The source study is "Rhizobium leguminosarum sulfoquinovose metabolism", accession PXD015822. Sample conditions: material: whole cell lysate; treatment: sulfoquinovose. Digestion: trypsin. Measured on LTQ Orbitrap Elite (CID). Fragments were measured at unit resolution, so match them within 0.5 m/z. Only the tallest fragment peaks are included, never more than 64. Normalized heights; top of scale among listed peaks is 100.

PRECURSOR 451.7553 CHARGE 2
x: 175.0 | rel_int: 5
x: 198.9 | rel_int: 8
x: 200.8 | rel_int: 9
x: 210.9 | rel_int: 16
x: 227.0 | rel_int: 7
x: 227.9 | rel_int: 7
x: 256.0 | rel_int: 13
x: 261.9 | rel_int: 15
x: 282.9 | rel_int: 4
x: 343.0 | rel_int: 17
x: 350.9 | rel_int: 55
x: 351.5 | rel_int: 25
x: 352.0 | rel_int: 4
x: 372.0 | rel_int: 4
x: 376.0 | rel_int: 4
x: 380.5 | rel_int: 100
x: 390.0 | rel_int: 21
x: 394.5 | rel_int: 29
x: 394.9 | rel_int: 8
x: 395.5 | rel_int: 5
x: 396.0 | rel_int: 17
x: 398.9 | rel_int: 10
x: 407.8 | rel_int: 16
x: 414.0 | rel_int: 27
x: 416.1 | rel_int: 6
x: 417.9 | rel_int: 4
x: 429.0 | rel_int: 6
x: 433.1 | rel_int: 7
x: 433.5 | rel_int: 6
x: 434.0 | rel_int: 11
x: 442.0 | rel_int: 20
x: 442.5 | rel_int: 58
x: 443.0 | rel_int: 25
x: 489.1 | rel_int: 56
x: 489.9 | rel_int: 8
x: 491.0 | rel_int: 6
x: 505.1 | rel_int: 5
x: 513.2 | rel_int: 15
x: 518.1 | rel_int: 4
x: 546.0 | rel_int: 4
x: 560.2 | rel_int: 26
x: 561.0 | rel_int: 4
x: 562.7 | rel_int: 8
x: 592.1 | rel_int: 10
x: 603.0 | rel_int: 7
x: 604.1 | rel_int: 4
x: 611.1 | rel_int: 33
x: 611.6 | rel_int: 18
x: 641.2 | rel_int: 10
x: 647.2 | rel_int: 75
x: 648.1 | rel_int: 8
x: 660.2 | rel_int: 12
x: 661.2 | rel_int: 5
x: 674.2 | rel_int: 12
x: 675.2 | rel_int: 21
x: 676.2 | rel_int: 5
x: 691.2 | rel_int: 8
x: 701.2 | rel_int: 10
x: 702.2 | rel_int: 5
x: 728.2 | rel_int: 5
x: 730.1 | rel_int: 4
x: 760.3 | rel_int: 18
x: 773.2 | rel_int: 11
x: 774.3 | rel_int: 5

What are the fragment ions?
y1 +R at 175.0 | y2 +S at 261.9 | y3 +Q at 390.0 | y4 +V at 489.1 | y5 +A at 560.2 | y6 +S at 647.2 | y7 +I at 760.3 | y7++ at 380.5 | y8++ +A at 416.1 | b3 +AAI at 256.0 | b4 +S at 343.0 | b5 +A at 414.0 | b6 +V at 513.2 | b7 +Q at 641.2 | b8 +S at 728.2 | b5-H2O at 396.0 | a3 at 227.9 | prec-H2O++ at 442.5 | y4 13C at 489.9 | y5 13C at 561.0 | y6 13C at 648.1

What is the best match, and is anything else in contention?
AAISAVQSR [near certain]

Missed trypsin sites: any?
There are none.

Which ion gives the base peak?
The ion at m/z 380.5 is y7++, corresponding to the last 7 residues (ISAVQSR), charge 2+.

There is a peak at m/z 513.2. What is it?
It is b6 at m/z 513.2: the first 6 residues (AAISAV), charge 1+.

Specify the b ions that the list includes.
b3, b4, b5, b6, b7 and b8.